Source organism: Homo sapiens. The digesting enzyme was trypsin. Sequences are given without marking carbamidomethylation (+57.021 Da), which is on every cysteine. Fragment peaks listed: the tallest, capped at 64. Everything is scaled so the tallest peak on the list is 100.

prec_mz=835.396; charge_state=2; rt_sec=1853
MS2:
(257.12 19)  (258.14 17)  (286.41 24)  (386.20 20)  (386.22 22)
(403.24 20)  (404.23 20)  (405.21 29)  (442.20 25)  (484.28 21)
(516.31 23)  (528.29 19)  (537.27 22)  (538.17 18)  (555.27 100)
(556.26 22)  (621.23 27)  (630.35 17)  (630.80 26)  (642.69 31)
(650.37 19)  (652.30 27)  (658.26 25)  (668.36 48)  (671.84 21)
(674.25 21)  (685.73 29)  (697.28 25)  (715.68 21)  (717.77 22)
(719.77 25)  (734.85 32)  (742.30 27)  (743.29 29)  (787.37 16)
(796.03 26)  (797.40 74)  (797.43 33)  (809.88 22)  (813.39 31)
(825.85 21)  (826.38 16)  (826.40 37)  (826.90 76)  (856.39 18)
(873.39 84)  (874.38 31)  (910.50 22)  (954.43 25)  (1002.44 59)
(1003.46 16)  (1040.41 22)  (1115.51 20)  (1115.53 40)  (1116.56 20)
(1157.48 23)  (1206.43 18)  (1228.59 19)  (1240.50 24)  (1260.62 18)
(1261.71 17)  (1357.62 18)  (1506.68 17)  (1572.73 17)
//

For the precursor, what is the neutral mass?
First m/z − 1.00728, then × 2: 1668.777 Da.

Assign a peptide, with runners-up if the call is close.
PSQELLEY(+79.97)NIQQK, probability 0.99

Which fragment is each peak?
mz,ion
555.27,b5
873.39,y6
797.40,b7
1002.44,y7
668.36,b6
826.40,parent-H2O^2
442.20,b4
516.31,y4
537.27,b5-H2O
484.28,internal QELL
1115.51,y8
386.20,y3-NH3
1228.59,y9
1357.62,y10
258.14,y2-NH3
630.35,y5
1572.73,y12